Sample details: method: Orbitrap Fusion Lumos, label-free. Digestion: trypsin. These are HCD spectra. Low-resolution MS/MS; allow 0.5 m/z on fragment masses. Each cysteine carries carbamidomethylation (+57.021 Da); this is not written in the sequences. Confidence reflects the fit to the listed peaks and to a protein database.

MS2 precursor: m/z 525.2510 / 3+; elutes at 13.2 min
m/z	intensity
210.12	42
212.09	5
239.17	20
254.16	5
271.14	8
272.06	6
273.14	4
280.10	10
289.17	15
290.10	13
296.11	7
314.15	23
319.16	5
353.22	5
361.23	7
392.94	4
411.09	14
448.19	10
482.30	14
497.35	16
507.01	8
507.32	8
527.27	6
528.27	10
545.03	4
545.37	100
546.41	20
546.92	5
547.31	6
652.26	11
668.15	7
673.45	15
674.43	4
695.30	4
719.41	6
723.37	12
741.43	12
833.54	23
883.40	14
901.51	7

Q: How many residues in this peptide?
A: Residues: 15.

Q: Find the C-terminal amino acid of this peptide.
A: Arginine, R.

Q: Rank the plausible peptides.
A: HTGGETSACKPSSVR
Assignment confidence: 99%

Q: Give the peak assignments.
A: 239.17 [b2]; 296.11 [b3]; 353.22 [b4]; 361.23 [y3]; 448.19 [y4]; 482.30 [b5]; 527.27 [y5-H2O]; 528.27 [y5-NH3]; 545.37 [y5]; 546.41 [y5 13C]; 546.92 [y10(2+)]; 673.45 [y6]; 674.43 [y6 13C]; 723.37 [b8-H2O]; 741.43 [b8]; 833.54 [y7]; 883.40 [b9-H2O]; 901.51 [b9]